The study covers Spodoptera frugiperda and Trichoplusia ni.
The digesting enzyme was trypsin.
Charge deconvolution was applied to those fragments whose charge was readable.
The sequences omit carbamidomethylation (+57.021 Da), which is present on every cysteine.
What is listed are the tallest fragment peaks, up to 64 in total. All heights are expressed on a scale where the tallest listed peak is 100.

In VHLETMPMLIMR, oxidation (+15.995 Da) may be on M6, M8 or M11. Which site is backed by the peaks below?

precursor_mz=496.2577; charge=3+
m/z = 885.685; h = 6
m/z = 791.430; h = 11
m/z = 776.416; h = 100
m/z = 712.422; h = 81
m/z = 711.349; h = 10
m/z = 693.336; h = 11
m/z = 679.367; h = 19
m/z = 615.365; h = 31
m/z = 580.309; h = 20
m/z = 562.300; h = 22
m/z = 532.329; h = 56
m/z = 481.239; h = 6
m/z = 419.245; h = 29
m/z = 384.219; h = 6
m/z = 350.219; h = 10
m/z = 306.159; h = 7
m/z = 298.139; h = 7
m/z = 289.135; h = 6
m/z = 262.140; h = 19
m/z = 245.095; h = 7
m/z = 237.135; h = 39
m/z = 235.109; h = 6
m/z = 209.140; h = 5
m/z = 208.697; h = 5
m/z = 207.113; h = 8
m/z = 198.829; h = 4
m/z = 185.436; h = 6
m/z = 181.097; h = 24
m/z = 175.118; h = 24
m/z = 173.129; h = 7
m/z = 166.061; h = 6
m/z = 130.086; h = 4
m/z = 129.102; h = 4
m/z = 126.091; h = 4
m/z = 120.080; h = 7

The site is M8, that is, VHLETMPM(+15.99)LIMR. Judged by y5 at 679.367, b6 at 711.349 and y6 at 776.416, the fit is to M8 and not to M6. M8 fits y2 at 306.159, y3 at 419.245 and y4 at 532.329; the alternative, M11, fails to.

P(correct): 99%
Fragment matches:
- 175.12: y1
- 209.14: a2
- 237.14: b2
- 245.10: int(PM(+15.99))
- 289.14: y2-NH3
- 306.16: y2
- 350.22: b3
- 419.25: y3
- 481.24: int(HLET)
- 532.33: y4
- 562.30: b5-H2O
- 580.31: b5
- 615.37: y5-CH4SO
- 679.37: y5
- 693.34: b6-H2O
- 711.35: b6
- 712.42: y6-CH4SO
- 776.42: y6